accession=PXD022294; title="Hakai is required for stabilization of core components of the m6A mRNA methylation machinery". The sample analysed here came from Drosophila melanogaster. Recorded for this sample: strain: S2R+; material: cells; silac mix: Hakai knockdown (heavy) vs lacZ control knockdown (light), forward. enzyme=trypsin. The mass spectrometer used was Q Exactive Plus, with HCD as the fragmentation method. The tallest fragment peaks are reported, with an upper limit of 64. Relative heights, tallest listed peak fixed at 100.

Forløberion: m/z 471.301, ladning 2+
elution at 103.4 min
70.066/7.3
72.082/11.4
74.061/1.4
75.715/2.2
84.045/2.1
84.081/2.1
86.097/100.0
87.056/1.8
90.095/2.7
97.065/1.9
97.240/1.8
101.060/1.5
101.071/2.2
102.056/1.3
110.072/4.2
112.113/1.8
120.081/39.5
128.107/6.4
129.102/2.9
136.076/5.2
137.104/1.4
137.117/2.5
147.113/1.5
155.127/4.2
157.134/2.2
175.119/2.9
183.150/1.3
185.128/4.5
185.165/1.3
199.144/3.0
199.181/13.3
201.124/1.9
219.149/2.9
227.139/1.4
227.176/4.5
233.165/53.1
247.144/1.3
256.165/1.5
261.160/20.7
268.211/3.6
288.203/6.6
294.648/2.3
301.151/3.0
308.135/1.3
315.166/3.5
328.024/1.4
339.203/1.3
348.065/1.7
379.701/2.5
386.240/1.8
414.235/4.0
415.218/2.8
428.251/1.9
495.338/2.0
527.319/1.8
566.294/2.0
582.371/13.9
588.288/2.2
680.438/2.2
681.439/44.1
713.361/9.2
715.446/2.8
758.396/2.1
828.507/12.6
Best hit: LFVSNLLK(+8)
Estimated probability: 0.99
Chemical formula: C39[13C]6H76N8[15N]2O11
Explained intensity: 75%
Bonds covered: 6 of 7
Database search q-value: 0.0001
Protein's organism: Drosophila melanogaster
Explained peaks: 72.08 V immonium, 86.10 L/I immonium, 87.06 N immonium, 120.08 F immonium, 137.12 y1-H2O, 155.13 y1, 199.18 internal LL-CO, 219.15 internal FV-CO, 227.18 internal LL, 233.17 a2, 247.14 internal FV, 261.16 b2, 268.21 y2, 301.15 internal VSN, 315.17 internal SNL, 414.24 internal VSNL, 428.25 internal SNLL, 495.34 y4, 582.37 y5, 681.44 y6, 828.51 y7